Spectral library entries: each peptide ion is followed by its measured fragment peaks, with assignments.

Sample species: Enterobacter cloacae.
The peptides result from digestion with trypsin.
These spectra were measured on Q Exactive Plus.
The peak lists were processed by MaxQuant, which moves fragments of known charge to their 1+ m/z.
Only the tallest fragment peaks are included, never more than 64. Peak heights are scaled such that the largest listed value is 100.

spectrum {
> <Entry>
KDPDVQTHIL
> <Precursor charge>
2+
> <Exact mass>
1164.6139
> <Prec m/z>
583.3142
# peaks
[84.05 10] = imm(Q-NH3)
[84.08 68] = imm(K-NH3)
[86.10 85] = imm(L/I)
[101.07 6] = imm(Q)
[101.11 7] = a1
[102.06 12]
[110.07 46] = imm(H)
[120.08 7]
[129.10 100]
[130.07 6]
[136.08 26]
[141.07 8]
[159.08 7]
[159.09 6]
[175.12 16]
[180.10 7]
[184.11 6]
[185.09 7]
[199.11 6]
[201.09 6]
[209.09 13]
[213.09 12]
[215.14 21]
[223.16 6]
[226.12 31] = b2-H2O
[227.10 11] = b2-NH3
[243.13 12]
[244.09 7]
[244.13 27] = b2
[245.19 8] = y2
[251.15 8]
[382.25 13] = y3
[438.22 6]
[439.22 7]
[461.23 31] = b8^2
[461.75 20] = y8^2
[483.29 10] = y4
[490.23 6]
[503.77 7]
[567.29 14]
[603.31 12]
[650.33 8]
[678.32 42] = internal PDVQTH
[680.37 13]
[710.43 8] = y6
[734.35 10]
[766.37 8] = b7-H2O
[784.38 19] = b7
[791.41 31]
[793.34 8]
[863.39 6]
[879.43 7]
[893.45 45] = a8
[903.43 26] = b8-H2O
[904.45 11]
[906.43 8]
[921.45 18] = b8
[922.50 41] = y8
[923.48 29]
[924.47 8]
[934.43 9]
[1034.52 10] = b9
[1037.52 15] = y9
[1146.43 7]
}
Estimated probability: 0.99

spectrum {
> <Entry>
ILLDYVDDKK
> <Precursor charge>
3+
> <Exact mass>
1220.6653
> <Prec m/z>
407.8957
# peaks
[86.10 100] = imm(L/I)
[87.06 1]
[110.07 3]
[115.09 2]
[120.08 3]
[129.10 16] = y1-H2O
[130.09 3] = y1-NH3
[136.08 17] = imm(Y)
[147.11 5] = y1
[157.13 2]
[158.09 1]
[175.12 6]
[183.11 4]
[184.64 2]
[185.17 3]
[199.18 30] = a2
[201.12 6] = internal LD-CO
[212.10 2]
[213.16 1]
[215.14 1]
[226.12 2]
[227.18 9] = b2
[229.12 5] = internal LD
[235.14 2]
[244.13 2] = y4-H2O^2
[251.10 4] = internal DY-CO
[257.20 1] = y2-H2O
[275.21 11] = y2
[276.17 3]
[279.10 4] = internal DY
[323.14 1]
[325.19 2]
[341.15 1]
[342.20 4] = internal LLD
[345.22 1]
[359.16 2] = internal DDK
[378.17 2] = internal DYV
[389.25 5]
[390.23 6] = y3
[392.18 5] = internal LDY
[396.26 3]
[448.26 3]
[475.27 2]
[477.27 2]
[486.27 2]
[488.30 1]
[493.20 2] = internal DYVD
[493.28 15]
[503.29 11]
[505.26 13] = y4
[510.30 7]
[514.26 2]
[517.28 1]
[583.32 7]
[595.39 2]
[600.35 38] = b5-H2O
[604.33 9] = y5
[606.36 3]
[623.39 4]
[767.39 16] = y6
[814.52 2]
[864.41 2] = y7-H2O
[882.42 25] = y7
[995.51 6] = y8
}
Estimated probability: 0.99

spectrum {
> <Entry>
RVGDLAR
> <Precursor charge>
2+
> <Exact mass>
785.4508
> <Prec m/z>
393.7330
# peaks
[60.06 5]
[70.07 6]
[72.08 6] = imm(V)
[86.10 4] = imm(L/I)
[112.09 3] = imm(R-NH3)
[115.09 3]
[116.07 1]
[129.10 2]
[157.11 2] = y1-H2O
[158.09 4] = y1-NH3
[169.13 2]
[175.12 13] = y1
[211.16 2]
[229.13 1] = y2-NH3
[359.24 9] = y3
[384.73 1]
[411.20 3] = b4-NH3
[428.23 12] = b4
[442.28 3]
[531.29 4] = y5
[541.31 4] = b5
[584.35 3] = a6
[612.35 5] = b6
[630.36 5] = y6
[640.34 1]
[668.39 2]
[727.41 4]
[766.47 3]
[769.43 16]
[784.48 30]
[786.46 100] = precursor
}
Estimated probability: 0.99